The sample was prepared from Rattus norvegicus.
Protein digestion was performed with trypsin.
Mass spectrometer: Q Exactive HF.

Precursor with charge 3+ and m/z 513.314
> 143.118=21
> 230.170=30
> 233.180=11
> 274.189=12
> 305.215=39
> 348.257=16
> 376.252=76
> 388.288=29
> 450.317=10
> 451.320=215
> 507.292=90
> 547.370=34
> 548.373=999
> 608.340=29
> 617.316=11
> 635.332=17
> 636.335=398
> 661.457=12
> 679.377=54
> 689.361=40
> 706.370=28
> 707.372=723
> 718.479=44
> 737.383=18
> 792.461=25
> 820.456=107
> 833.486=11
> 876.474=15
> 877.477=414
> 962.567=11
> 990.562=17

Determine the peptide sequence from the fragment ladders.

The neutral mass of the precursor (m/z 513.314, 3+) is 1536.920 Da.

y series | from C-terminus | start H2O + H+ (19.018):
y1 451.320: +432.302 = K(+304.21)
y2 548.373: +97.053 = P
y3 661.457: +113.084 = L/I
y4 718.479: +57.022 = G
MH+ minus the last y ion: 819.45 = a gap, not read here

Start at 1.007 (a proton) and follow the b series from the N-terminus:
b1 376.252: +375.245 = A with the terminal +304.21
b2 507.292: +131.040 = M
b3 636.335: +129.043 = E
b4 707.372: +71.037 = A
b5 820.456: +113.084 = L/I
b6 877.477: +57.021 = G
b7 990.562: +113.085 = L/I
Whole peptide (MH+, less water) minus the last b ion: 529.35 = possibly K(+304.21) + P

The match is (+304.21)-AMEAIGLPK(+304.21) (calculated mass 1536.919 Da). The masses do not tell L from I, so that choice is not read from the ladders.

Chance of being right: 99%
Peak identities:
- tag ion, 305.215
- a1, 348.257
- b1, 376.252
- y1, 451.320
- b2, 507.292
- y2, 548.373
- a3, 608.340
- b3, 636.335
- y3, 661.457
- a4, 679.377
- b4-H2O, 689.361
- b4, 707.372
- y4, 718.479
- a5, 792.461
- b5, 820.456
- b6, 877.477
- a7, 962.567
- b7, 990.562